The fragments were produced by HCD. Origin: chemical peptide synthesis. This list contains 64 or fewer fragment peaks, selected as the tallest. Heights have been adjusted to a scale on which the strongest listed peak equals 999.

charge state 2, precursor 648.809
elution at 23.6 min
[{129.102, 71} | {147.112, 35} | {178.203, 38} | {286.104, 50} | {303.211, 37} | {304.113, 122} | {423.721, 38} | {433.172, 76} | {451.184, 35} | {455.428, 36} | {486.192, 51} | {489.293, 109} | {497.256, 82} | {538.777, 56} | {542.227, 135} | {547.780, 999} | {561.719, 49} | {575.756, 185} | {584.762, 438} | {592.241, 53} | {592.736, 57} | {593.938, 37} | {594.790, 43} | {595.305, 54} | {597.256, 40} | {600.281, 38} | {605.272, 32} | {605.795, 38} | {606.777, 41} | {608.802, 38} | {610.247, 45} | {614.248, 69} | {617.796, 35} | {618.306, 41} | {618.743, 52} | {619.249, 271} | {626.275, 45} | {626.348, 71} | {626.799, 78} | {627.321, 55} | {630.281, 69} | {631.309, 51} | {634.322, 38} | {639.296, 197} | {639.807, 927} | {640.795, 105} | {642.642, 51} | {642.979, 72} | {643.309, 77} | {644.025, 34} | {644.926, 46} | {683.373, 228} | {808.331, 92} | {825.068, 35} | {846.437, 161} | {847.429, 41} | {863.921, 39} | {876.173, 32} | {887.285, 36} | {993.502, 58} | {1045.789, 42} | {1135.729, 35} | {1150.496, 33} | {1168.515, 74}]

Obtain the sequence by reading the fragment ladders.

Precursor at m/z 648.809 and 2+, hence neutral mass 1295.603 Da.

y series, C-terminal end first, starting from the mass of water plus a proton (19.018):
y1 147.112: +128.094 = K
y2 303.211: +156.099 = R
y3 489.293: +186.082 = W
y4 626.348: +137.055 = H
y5 683.373: +57.025 = G
y6 846.437: +163.064 = Y
y7 993.502: +147.065 = F
What is left from the last y ion to MH+: 303.11 = an unassigned stretch

In the b series, reading runs from the N-terminus and begins at a proton (1.007):
b? 304.113: +303.106 = an unassigned stretch
b? 451.184: +147.071 = F
b? 614.248: +163.064 = Y
b? 808.331: +194.083 = possibly G + H (order not shown)
b? 1150.496: +342.165 = possibly R + W (order not shown)
What remains between the final b ion and the whole peptide (MH+, less water)? 128.10 = K

Combined: <gap 303.106>FYGHWRK. These steps give only the mass of each gap.

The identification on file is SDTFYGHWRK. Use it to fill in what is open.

- SDT: calculated 303.107, observed 303.106
Whole peptide: calculated 1295.605 Da, measured 1295.603.

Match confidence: 99%
Peak assignments:
547.780 → y8²⁺
639.807 → prec-H2O²⁺
683.373 → y5
575.756 → b9²⁺
846.437 → y6
304.113 → b3
489.293 → y3
808.331 → b7
497.256 → y7²⁺
433.172 → b4-H2O
626.348 → y4
129.102 → y1-H2O
614.248 → b5
993.502 → y7
538.777 → y8-H2O²⁺
286.104 → b3-H2O
423.721 → y6²⁺
303.211 → y2
451.184 → b4
147.112 → y1
1150.496 → b9